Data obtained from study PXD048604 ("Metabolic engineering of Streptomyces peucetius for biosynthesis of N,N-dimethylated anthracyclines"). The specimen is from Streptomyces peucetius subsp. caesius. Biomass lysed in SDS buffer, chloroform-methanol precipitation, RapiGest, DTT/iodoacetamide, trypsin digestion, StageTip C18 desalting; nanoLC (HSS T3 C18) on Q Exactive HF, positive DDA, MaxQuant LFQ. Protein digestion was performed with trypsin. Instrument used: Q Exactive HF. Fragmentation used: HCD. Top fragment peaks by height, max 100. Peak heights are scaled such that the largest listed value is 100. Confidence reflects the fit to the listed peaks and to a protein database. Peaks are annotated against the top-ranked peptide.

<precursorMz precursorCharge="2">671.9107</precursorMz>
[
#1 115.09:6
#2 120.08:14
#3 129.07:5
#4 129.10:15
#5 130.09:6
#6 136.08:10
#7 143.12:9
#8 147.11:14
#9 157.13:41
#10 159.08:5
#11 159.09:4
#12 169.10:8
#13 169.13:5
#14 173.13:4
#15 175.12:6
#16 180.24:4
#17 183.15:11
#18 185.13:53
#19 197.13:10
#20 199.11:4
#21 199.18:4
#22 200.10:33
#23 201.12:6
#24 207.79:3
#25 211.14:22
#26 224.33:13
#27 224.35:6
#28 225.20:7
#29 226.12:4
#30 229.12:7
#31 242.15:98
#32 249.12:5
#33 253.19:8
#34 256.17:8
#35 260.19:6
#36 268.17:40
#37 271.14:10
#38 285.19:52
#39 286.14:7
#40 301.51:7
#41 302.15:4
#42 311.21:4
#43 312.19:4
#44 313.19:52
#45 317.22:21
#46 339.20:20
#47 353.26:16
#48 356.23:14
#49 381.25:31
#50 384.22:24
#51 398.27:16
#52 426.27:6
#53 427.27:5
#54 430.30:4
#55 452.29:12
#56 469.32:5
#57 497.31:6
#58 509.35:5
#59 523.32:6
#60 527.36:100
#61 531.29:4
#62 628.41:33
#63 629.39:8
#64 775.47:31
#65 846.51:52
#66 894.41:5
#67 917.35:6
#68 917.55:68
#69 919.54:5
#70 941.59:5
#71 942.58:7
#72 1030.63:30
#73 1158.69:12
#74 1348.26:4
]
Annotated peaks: y5 at 527.36, b3 at 242.15, y9 at 917.55, b2 at 185.13, b4 at 313.19, a4 at 285.19, y8 at 846.51, a2 at 157.13, int(PLG) at 268.17, y6 at 628.41, int(AGA) at 200.10, int(PLGL) at 381.25, y7 at 775.47, y10 at 1030.63, int(PL) at 211.14, y3 at 317.22, a5 at 398.27, y1-H2O at 129.10, y1 at 147.11, immonium F at 120.08, y12 at 1158.69, int(PL-CO) at 183.15, int(ALA) at 256.17, y1-NH3 at 130.09, b5 at 426.27, y2 at 260.19, b6 at 497.31, int(FT) at 249.12, int(AG) at 129.07, y4 at 430.30, int(TP) at 199.11
ID: LAGALAAFTPLGLK, 0.99
Calculated monoisotopic mass: 1341.8020 Da | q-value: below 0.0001 | Order taken from the database: L1-A2